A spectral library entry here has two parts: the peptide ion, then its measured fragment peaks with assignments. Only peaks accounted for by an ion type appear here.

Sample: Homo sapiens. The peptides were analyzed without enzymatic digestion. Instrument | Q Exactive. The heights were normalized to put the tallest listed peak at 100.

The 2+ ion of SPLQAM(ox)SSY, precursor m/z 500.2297
136.08; 82.9 Imm-Y
157.10; 11.5 a_2
182.08; 100.0 y_1
185.09; 19.6 b_2
251.10; 9.1 y_2-H2O
269.11; 21.5 y_2
298.18; 11.1 b_3
339.20; 16.1 internal PLQ
426.24; 20.3 b_4
497.27; 68.8 b_5
626.30; 12.1 b_6-H2O
644.31; 23.1 b_6
713.33; 37.0 b_7-H2O
800.36; 9.1 b_8-H2O
Estimated probability: 95%
Runners-up: ASPVAMSSSY - 5%

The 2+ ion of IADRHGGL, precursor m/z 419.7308
132.10; 3.9 y_1
157.13; 8.4 a_2
185.13; 4.4 b_2
189.12; 2.9 y_2
325.67; 2.0 b_6 2+
363.19; 14.5 y_7 2+
383.20; 3.0 y_4
456.26; 5.2 b_4
539.31; 7.7 y_5
593.31; 5.3 b_5
654.33; 38.7 y_6
707.36; 12.9 b_7
708.35; 4.4 y_7-NH3
725.37; 100.0 y_7
838.45; 29.4 prec
Estimated probability: 99%

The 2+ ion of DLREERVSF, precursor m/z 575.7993
166.09; 1.4 y_1
201.12; 2.1 a_2
253.12; 1.9 y_2
508.29; 1.5 y_4
566.79; 1.2 prec-H2O 2+
637.33; 1.4 y_5
643.30; 1.1 b_5
766.37; 3.2 y_6
782.37; 1.9 b_6-NH3
799.40; 1.8 b_6
881.45; 2.6 b_7-NH3
905.45; 2.5 y_7-NH3
968.48; 1.3 b_8-NH3
985.50; 1.3 b_8
1035.56; 37.1 y_8
1150.58; 100.0 prec
Estimated probability: 99%